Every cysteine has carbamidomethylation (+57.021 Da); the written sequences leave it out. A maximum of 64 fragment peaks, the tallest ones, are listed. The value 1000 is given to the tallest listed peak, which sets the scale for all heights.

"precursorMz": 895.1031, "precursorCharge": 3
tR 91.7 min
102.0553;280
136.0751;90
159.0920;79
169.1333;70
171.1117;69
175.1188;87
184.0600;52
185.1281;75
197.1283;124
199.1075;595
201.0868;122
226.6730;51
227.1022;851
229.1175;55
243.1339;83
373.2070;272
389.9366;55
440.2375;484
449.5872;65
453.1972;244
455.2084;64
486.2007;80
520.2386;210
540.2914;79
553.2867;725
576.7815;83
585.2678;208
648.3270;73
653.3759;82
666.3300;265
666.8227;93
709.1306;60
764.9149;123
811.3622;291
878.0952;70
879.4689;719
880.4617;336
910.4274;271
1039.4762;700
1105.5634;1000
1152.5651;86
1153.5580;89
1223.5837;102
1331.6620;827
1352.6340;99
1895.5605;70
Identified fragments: 175.1188 y1, 540.2914 y4, 653.3759 y5, 879.4689 y7, 440.2375 y7^2, 1105.5634 y9, 553.2867 y9^2, 1331.6620 y11, 666.3300 y11^2, 197.1283 b2, 585.2678 b5, 811.3622 b7, 910.4274 b8, 1039.4762 b9, 1152.5651 b10, 1223.5837 b11, 1352.6340 b12, 169.1333 a2, 185.1281 internal LA, 199.1075 internal EP-CO, 201.0868 internal AE, 227.1022 internal EP, 229.1175 internal EV, 243.1339 internal EL, 453.1972 internal EPEP, 486.2007 internal PVCE, 102.0553 imm(E)
Call: VPVCEPEVELAEPEPEPELEHVR - fairly confident or PVVCEPEVELAEPEPEPELEHVR - doubtful
PTMs: only the fixed ones | Chemical formula: C117H183N29O41S | Calculated mass: 2682.2847 Da | From protein: G2/mitotic-specific cyclin-B1 (Ccnb1, P24860) | Location: 86-108 | Protein's organism: Mus musculus | Stretches of unproven order: V1-P2, V3-E5, P6-E7, P13-E14, P15-E16, P17-E18, E20-V22

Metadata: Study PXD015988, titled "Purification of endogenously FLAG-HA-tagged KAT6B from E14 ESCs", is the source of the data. This sample is of Mus musculus origin. Sample conditions: strain: E14 embryonic stem cells; material: nuclear extract; genotype: endogenous N-terminal FLAG-HA-tagged Kat6b; treatment: FLAG affinity purification, bait KAT6B; extract: anti-FLAG pull-down eluate, in-gel trypsin digest. Protein digestion was performed with trypsin. The measurements used Orbitrap Fusion Lumos as the mass spectrometer and HCD for fragmentation.